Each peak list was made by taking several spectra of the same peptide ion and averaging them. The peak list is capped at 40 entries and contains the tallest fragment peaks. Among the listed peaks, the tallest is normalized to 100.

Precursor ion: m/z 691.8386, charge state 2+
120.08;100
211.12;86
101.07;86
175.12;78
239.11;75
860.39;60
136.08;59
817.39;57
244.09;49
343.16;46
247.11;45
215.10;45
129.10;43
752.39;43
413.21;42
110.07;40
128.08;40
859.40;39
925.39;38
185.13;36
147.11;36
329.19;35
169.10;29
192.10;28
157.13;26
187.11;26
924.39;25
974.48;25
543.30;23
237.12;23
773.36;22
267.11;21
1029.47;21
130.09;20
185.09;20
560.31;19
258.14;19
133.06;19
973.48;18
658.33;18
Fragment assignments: 147.11 y1 +K, 413.21 y3 +HE, 752.39 y6 +PEI, 129.10 y1-H2O, 130.09 y1-NH3, 258.14 y2-H2O, 110.07 imm. H, 120.08 imm. F
Call: FSNPANPEIHEK 90%
Chemical formula: C61H91N17O20
Calculated mass: 1381.6626 Da
Species: Escherichia coli
Residues whose order the peaks leave open: F1-N6, P7-I9, H10-E11

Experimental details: The sample under study is from Escherichia coli. MS2 fragmentation method: HCD.